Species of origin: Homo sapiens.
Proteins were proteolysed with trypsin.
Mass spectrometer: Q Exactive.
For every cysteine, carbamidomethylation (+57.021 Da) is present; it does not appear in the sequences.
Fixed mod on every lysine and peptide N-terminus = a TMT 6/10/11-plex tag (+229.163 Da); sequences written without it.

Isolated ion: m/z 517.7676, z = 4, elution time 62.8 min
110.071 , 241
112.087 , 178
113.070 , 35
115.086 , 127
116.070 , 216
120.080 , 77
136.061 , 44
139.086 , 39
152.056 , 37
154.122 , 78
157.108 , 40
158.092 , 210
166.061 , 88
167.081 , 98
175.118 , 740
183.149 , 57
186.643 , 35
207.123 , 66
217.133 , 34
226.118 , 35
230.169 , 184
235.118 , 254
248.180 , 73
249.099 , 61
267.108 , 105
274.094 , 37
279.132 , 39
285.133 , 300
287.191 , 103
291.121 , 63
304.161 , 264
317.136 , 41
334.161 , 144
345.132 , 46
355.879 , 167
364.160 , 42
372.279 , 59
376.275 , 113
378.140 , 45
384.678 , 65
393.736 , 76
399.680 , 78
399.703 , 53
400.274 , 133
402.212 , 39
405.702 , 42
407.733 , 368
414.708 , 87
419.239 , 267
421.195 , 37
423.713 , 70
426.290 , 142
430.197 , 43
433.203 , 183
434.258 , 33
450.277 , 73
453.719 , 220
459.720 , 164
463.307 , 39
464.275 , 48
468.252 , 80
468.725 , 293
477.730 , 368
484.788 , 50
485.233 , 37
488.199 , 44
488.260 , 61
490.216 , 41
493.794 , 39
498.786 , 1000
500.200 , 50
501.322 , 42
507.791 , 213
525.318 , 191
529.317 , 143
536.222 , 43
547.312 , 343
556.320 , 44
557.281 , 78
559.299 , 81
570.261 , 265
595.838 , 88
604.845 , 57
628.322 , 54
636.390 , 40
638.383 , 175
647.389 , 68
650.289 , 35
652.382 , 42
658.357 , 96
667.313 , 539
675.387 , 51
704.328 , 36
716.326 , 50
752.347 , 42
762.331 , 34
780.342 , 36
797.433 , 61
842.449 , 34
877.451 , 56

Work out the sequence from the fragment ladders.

The precursor appears at m/z 517.7676 with charge 4+; its neutral mass is 2067.041 Da.

With water plus a proton (19.018) as the starting point, the y ladder from the C-terminus reads:
y1 175.118: +156.100 = R
y2 304.161: +129.043 = E
y3 433.203: +129.042 = E
y4 570.261: +137.058 = H
y5 667.313: +97.052 = P
y7 877.451: +210.138 = a gap that could be L/I + P
The gap from the last y ion to the whole peptide (MH+) is 1190.60, which corresponds to residues left unassigned

b ladder as read from the N-terminus, with a proton (1.007) as the base:
b1 287.191: +286.184 = G with the terminal +229.16
b2 400.274: +113.083 = L/I
b3 529.317: +129.043 = E
b4 658.357: +129.040 = E

Between the cleavages of b 658.357 and y 877.451, by the precursor mass: 533.25 = residues left unassigned

That gives GLEE<533.25><210.138>PHEER; these steps do not settle the rest. L is written for L/I.

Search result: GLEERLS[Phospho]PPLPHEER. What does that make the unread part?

The gap of 533.25 is RLS[Phospho]P, calculated 533.236.
The gap of 210.138 is PL, calculated 210.137.
Total: 2067.035 Da calculated, 2067.041 Da from the precursor.

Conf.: firm, 99%
Ion assignments: [(175.118, "y1"), (304.161, "y2"), (433.203, "y3"), (570.261, "y4"), (667.313, "y5"), (334.161, "y5++"), (877.451, "y7"), (287.191, "b1"), (400.274, "b2"), (529.317, "b3"), (658.357, "b4"), (407.733, "b5++"), (464.275, "b6++"), (157.108, "y1-H2O"), (158.092, "y1-NH3"), (650.289, "y5-NH3"), (842.449, "y14-H3PO4++"), (797.433, "b5-NH3"), (498.786, "b7-H3PO4++"), (547.312, "b8-H3PO4++"), (595.838, "b9-H3PO4++"), (652.382, "b10-H3PO4++"), (372.279, "a2"), (501.322, "a3"), (207.123, "PH-CO internal"), (235.118, "PH internal"), (249.099, "HE-H2O internal"), (267.108, "HE internal"), (364.160, "PHE internal"), (378.140, "LS[Phospho]P internal"), (110.071, "immonium H"), (112.087, "immonium R-NH3"), (230.169, "tag ion")]